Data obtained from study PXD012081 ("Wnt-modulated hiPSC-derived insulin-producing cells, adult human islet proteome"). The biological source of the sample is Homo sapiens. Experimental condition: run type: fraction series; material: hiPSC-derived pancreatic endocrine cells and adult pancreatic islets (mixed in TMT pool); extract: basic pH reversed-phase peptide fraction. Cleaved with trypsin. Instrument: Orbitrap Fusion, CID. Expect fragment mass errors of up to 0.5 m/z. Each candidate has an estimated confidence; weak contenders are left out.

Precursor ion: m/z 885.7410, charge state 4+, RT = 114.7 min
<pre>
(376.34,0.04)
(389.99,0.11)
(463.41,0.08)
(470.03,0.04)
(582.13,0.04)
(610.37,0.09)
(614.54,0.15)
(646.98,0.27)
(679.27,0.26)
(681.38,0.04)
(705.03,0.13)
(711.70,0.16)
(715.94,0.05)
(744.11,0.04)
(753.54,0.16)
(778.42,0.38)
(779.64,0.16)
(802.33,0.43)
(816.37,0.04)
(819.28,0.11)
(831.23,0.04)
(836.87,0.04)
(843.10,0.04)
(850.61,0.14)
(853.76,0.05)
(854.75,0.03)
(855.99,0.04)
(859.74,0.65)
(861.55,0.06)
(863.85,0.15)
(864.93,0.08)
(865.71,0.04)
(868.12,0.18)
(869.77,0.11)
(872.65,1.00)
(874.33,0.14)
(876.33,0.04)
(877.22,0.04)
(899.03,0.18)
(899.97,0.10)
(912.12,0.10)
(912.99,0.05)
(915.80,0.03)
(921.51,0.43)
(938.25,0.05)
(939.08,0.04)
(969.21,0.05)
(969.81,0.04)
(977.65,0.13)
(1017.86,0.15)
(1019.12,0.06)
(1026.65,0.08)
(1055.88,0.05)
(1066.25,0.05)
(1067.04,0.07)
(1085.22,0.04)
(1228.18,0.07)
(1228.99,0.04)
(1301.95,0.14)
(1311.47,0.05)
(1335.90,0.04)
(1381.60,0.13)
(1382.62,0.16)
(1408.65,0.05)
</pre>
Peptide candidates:
#1 [+229.1629]-K[+229.1629]QENK[+229.1629]DEALPPPPPPEFC[+57.0215]PAFSK[+229.1629]	0.99
Molecular formula: C151[13C]16H259N33[15N]4O44S; Precursor error: +1.2 ppm; Intensity explained: 55%; Bonds covered: 14 of 22; Taxon: Homo sapiens; Measured neutral mass: 3538.935 Da
Explained peaks:
872.65,b9²⁺
802.33,y12²⁺
778.42,y5
646.98,b11³⁺
679.27,b12³⁺
899.03,y14²⁺
711.70,b13³⁺
753.54,y11²⁺
1017.86,b12²⁺
1301.95,b17²⁺
850.61,y13²⁺
705.03,y10²⁺
977.65,b20³⁺
1381.60,b18²⁺
819.28,b16³⁺
389.99,y5²⁺
610.37,y3
463.41,y2
1228.18,b16²⁺
1408.65,y10
1311.47,y9
715.94,b6²⁺
376.34,y1
681.38,y4
969.81,b11²⁺